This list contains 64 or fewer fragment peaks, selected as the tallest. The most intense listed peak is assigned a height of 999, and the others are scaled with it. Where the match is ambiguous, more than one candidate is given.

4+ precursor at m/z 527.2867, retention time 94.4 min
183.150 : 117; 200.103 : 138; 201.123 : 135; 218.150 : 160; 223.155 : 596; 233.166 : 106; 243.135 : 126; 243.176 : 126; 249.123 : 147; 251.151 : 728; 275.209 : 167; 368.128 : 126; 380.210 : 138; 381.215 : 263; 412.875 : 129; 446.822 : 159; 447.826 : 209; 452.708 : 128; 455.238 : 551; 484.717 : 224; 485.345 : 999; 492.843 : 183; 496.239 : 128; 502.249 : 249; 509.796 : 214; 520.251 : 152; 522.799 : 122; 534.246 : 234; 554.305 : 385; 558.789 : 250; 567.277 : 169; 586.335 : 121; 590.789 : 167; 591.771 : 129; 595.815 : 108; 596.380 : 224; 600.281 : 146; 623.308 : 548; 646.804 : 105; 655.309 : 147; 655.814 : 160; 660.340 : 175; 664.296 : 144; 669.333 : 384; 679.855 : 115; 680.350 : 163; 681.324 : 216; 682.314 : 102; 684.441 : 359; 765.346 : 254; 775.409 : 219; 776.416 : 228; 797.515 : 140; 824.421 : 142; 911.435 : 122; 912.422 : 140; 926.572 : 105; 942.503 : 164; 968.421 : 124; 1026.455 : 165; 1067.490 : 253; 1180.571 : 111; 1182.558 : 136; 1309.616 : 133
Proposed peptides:
* M[+15.9949]GYISREDVLELAQPLKK (prob. 90%)
Modified residues: oxidation on M1
Elemental formula: C93H156N24O29S
Intensity explained: 29%
Bonds covered: 8 of 17
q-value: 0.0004
Protein: Glucose-1-phosphate thymidylyltransferase (cps2L, Q9ZIH6)
Location: 258-275
Taxon: Streptococcus pneumoniae
Annotated peaks: 275.209 (y2), 485.345 (y4), 243.176 (y4++), 684.441 (y6), 797.515 (y7), 926.572 (y8), 368.128 (b3), 968.421 (b8), 484.717 (b8++), 1067.490 (b9), 534.246 (b9++), 1180.571 (b10), 590.789 (b10++), 1309.616 (b11), 655.309 (b11++), 596.380 (y5-NH3), 646.804 (b11-NH3++), 655.814 (b11++ isotope)

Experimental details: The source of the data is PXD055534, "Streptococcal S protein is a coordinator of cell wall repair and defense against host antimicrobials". Taxonomy: Streptococcus pneumoniae D39. Sample details: strain: D39; material: cell lysate; medium: C+Y medium; time: exponential phase (OD600 0.2); extract: GFP-Trap pull-down. Peptides were produced with trypsin as the protease. Which instrument? Orbitrap Exploris 480.